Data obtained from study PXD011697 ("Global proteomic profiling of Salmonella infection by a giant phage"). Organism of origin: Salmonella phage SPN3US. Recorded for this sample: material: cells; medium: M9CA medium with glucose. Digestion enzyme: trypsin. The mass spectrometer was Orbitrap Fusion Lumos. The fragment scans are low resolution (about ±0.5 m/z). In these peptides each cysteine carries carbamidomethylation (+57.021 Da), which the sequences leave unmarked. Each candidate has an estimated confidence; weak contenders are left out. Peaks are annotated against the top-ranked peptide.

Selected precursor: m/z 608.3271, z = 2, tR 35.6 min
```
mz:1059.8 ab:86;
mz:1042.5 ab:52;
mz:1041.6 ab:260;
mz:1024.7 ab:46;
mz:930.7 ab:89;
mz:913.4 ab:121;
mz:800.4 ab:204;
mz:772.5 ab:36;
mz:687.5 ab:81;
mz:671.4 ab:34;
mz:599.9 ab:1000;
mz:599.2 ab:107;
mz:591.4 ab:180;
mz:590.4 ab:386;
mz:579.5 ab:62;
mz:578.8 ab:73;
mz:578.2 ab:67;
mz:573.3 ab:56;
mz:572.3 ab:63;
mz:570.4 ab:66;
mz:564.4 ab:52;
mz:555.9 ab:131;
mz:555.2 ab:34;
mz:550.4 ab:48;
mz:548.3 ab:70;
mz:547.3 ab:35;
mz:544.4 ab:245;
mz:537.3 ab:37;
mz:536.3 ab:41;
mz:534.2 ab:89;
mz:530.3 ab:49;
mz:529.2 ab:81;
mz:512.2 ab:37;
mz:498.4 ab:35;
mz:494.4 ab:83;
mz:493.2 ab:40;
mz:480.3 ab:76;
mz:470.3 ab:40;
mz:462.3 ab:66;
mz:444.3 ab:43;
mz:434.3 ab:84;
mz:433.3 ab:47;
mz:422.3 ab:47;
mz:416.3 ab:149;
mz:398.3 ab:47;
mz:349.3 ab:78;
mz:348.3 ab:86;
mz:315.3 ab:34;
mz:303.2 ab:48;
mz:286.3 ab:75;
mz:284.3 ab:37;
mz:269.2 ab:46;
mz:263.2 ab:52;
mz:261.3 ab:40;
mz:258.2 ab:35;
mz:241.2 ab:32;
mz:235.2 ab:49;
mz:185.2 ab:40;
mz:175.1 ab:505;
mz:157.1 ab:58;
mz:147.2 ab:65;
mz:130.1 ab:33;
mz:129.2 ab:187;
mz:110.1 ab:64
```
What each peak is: 129.2 a1+ | 157.1 y1-H2O+ | 175.1 y1+ | 258.2 a2+ | 269.2 b2-NH3+ | 303.2 y2+ | 398.3 y3-H2O+ | 416.3 y3+ | 512.2 b4-NH3+ | 529.2 b4+ | 572.3 a5+ | 599.2 precursor-H2O++ | 671.4 b6+ | 687.5 y6+ | 800.4 b7+ | 913.4 b8+ | 930.7 y8+ | 1024.7 b9-NH3+ | 1041.6 b9+ | 1059.8 y9+
Suggested sequence: RENEAAELKR
Match probability: 99%
PTMs: none
Formula: C49H86N18O18
Error: +2.4 ppm
Matched intensity: 36%
Backbone bonds with an ion: 7 of 9
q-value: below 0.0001
Precursor neutral mass: 1214.640 Da
Order not fixed by the main ion series: N3-E4